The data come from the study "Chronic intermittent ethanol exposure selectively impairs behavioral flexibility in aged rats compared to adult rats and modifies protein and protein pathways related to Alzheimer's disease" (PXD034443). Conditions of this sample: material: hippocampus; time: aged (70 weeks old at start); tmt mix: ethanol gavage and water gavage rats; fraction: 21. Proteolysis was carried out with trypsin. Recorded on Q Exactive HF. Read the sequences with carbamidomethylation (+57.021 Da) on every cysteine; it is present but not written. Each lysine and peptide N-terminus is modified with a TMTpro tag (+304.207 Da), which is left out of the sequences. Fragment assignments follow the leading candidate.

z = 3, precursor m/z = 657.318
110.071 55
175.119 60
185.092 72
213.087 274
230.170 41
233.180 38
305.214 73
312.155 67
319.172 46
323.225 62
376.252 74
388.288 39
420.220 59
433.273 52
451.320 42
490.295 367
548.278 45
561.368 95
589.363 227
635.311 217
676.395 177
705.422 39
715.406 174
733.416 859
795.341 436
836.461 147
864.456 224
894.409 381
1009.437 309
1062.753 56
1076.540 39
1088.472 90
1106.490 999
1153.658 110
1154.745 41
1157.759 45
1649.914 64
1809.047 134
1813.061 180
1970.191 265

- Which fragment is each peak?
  [(175.12, "y1 +R"), (319.17, "y3 +GS"), (420.22, "y4 +T"), (548.28, "y5 +Q"), (635.31, "y6 +S"), (795.34, "y7 +C"), (894.41, "y8 +V"), (1009.44, "y9 +D"), (1106.49, "y10 +P"), (376.25, "b1 +A"), (433.27, "b2 +G"), (490.30, "b3 +G"), (589.36, "b4 +V"), (676.40, "b5 +S"), (733.42, "b6 +G"), (864.46, "b7 +M"), (1076.54, "b9 +PD"), (1088.47, "y10-18"), (715.41, "b6-18"), (561.37, "a4"), (705.42, "a6"), (836.46, "a7"), (185.09, "int. PD-28"), (213.09, "int. PD"), (312.16, "int. PDV"), (305.21, "intact tag")]

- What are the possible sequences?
  AGGVSGMPDVCSQTGSR
Certainty: 99%
Other contenders: none found

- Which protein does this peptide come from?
  Aspartate beta-hydroxylase domain containing 1 (Asphd1, D3ZWE1), residues 85 to 101.

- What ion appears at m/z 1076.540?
  m/z 1076.540 is b9: the first 9 residues (AGGVSGMPD), charge 1+.

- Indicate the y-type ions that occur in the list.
  y1, y3, y4, y5, y6, y7, y8, y9 and y10.

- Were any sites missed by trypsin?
  No missed sites.